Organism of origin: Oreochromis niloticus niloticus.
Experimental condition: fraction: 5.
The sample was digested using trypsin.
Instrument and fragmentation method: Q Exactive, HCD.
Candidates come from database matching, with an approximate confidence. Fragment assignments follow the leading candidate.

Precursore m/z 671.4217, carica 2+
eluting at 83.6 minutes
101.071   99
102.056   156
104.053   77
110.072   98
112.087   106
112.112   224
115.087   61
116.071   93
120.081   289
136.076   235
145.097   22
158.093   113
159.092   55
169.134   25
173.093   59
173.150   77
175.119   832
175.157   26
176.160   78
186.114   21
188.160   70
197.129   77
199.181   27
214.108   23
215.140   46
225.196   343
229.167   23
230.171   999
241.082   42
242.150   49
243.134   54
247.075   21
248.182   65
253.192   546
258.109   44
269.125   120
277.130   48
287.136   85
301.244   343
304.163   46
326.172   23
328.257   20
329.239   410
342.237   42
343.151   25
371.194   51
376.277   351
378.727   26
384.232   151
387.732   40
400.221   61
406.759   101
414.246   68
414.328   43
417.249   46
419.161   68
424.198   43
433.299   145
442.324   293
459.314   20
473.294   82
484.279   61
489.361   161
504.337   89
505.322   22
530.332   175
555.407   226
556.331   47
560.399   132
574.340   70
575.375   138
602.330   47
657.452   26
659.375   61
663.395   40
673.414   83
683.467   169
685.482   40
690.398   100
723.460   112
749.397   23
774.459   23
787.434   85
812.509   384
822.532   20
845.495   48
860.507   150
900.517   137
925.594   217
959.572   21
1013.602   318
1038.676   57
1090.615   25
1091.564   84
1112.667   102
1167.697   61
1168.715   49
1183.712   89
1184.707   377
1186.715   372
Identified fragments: 101.071 Q immonium; 102.056 E immonium; 112.087 R-17 immonium; 158.093 y1-17; 175.119 y1; 230.171 tag ion; 287.136 y2-17; 301.244 a1; 304.163 y2; 329.239 b1; 371.194 int LQE; 400.221 y3-17; 414.328 a2; 417.249 y3; 442.324 b2; 484.279 int LLQE; 530.332 y4; 555.407 b3; 659.375 y5; 683.467 b4; 787.434 y6; 812.509 b5; 900.517 y7; 925.594 b6; 1013.602 y8; 1038.676 b7
Matches: {"[TMT6plex]-VLLQELLER": "very high, 99%"}
PTMs: a TMT 6/10/11-plex tag on the N-terminus | Formula: C58[13C]4H109N14[15N]O17 | Bond coverage: 8 of 8 | Protein: Protein HTATIP2 (HTATIP2, I3JJG7) | Location: 73-81 | Neutral mass: 1340.829 Da | Stretches of unproven order: none